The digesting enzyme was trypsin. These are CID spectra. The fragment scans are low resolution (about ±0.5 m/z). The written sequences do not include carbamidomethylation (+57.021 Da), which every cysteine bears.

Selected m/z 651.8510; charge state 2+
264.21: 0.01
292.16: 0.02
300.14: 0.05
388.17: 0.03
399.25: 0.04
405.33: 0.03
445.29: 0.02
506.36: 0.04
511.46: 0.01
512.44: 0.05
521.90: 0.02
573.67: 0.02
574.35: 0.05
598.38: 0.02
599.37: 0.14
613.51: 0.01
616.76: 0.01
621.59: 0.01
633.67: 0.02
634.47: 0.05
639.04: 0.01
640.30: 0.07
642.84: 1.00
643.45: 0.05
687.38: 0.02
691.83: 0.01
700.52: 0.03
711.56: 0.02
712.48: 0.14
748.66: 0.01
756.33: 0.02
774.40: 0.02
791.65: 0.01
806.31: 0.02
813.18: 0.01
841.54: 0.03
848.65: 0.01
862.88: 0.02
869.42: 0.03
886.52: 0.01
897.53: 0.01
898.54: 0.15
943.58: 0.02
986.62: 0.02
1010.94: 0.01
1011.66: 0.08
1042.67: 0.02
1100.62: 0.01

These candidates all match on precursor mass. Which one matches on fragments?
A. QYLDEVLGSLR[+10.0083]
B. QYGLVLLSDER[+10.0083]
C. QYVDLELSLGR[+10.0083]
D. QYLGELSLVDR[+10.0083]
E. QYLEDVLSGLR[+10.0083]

Select D (QYLGELSLVDR[+10.0083]). Count the b and y ions that match: 6 for A, 4 for B, 5 for C, 12 for D and 6 for E.

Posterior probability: 0.99
Ion assignments: y2 = 300.14; y3 = 399.25; y4 = 512.44; y5 = 599.37; y6 = 712.48; y7 = 841.54; y8 = 898.54; y9 = 1011.66; y9^2 = 506.36; b2 = 292.16; b3 = 405.33; b3-NH3 = 388.17; b4-NH3 = 445.29; b5-NH3 = 574.35; b6-NH3 = 687.38; b7-NH3 = 774.40; p-H2O^2 = 642.84